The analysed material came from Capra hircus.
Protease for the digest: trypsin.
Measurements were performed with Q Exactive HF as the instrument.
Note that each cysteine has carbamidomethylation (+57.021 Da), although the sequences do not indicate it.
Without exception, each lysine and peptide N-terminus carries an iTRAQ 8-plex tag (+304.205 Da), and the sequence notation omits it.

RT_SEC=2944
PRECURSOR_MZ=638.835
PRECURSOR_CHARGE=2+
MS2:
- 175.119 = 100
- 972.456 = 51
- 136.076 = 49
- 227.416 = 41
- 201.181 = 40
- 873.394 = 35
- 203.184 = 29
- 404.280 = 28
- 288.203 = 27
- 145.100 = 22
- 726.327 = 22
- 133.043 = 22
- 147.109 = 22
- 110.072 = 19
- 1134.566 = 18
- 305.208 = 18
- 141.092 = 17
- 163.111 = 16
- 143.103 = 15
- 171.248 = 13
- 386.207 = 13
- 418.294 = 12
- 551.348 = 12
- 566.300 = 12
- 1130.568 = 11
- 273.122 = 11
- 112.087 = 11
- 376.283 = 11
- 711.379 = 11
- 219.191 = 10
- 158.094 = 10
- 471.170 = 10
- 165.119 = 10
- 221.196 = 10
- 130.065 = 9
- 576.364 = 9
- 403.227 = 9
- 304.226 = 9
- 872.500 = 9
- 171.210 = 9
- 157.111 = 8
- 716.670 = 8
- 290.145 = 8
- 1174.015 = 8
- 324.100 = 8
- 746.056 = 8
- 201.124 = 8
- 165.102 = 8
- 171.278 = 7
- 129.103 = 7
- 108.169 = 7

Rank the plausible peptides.
VFCYLDR (prob. 0.99)

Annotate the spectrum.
{"y(1)": 175.12, "y(2)": 290.15, "y(3)": 403.23, "y(4)": 566.30, "y(5)": 726.33, "y(6)": 873.39, "b(1)": 404.28, "b(2)": 551.35, "b(3)": 711.38, "y(1)-NH3": 158.09, "y(2)-NH3": 273.12, "y(3)-NH3": 386.21, "a(1)": 376.28, "internal FCY": 471.17, "immonium R-NH3": 112.09, "immonium C(cam)": 133.04, "immonium Y": 136.08}